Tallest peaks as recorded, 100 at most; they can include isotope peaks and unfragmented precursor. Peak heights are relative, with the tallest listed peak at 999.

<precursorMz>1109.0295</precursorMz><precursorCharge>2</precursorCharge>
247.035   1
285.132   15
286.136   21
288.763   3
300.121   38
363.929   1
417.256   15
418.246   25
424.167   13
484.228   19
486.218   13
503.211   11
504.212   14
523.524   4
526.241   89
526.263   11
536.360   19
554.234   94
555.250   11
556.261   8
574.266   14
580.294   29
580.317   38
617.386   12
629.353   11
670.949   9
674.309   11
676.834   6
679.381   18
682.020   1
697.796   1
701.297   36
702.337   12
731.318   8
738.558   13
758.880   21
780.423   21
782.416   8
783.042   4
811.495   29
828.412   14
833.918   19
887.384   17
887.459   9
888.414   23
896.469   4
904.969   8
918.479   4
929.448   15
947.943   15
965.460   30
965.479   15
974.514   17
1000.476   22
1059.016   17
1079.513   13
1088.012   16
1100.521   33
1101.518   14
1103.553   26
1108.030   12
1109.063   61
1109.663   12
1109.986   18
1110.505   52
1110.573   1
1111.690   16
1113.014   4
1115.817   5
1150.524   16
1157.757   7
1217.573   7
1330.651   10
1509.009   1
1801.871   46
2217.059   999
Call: TWEHFWLNEGHTVYIER
Reliability: leaning
Alternative assignments: TWEHFWLNEGHTVYLER, doubtful
Explained peaks under the best match:
mz,ion
526.241,a4
554.234,b4
580.317,y4
679.381,y5
701.297,b5
758.880,y12++
780.423,y6
887.384,b6
965.460,y15++
974.514,y8
1000.476,b7
1100.521,precursor-NH3++
1103.553,y9
1217.573,y10
1330.651,y11
2217.059,precursor

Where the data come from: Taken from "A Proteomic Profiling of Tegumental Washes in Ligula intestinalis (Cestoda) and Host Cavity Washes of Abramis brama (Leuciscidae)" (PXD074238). Experimental condition: extract: PBS wash with protease inhibitors. Digested with trypsin. The peptides were measured on timsTOF Pro.